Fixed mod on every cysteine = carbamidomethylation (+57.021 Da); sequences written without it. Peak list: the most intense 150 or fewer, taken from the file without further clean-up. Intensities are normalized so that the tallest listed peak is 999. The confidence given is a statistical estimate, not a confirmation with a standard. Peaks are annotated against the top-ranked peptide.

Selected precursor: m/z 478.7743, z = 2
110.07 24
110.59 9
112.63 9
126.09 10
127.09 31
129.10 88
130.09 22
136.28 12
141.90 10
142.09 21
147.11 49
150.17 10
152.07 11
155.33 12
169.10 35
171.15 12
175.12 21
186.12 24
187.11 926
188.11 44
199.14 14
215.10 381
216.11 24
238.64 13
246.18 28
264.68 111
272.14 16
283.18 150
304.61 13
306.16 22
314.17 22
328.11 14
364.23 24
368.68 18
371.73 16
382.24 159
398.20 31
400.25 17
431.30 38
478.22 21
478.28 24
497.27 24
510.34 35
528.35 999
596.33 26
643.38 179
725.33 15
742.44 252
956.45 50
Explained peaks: 129.10 -> y1-H2O | 130.09 -> y1-NH3 | 147.11 -> y1 | 171.15 -> internal VV-CO | 186.12 -> internal GK | 187.11 -> a2 | 188.11 -> a2 isotope | 199.14 -> internal VV | 215.10 -> b2 | 216.11 -> b2 isotope | 246.18 -> y2 | 264.68 -> y5 2+ | 283.18 -> internal PGK | 314.17 -> b3 | 371.73 -> y7 2+ | 382.24 -> internal PGKV | 398.20 -> internal DPGK | 431.30 -> y4 | 528.35 -> y5 | 643.38 -> y6 | 742.44 -> y7
Interpretation: DVVDPGKVK
Estimated probability: 99%
PTMs: none
Observed mass: 955.534 Da

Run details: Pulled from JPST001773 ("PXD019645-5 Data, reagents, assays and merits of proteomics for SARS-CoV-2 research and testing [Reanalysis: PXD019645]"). The proteins underwent trypsin digestion. The instrument was Orbitrap Fusion Lumos.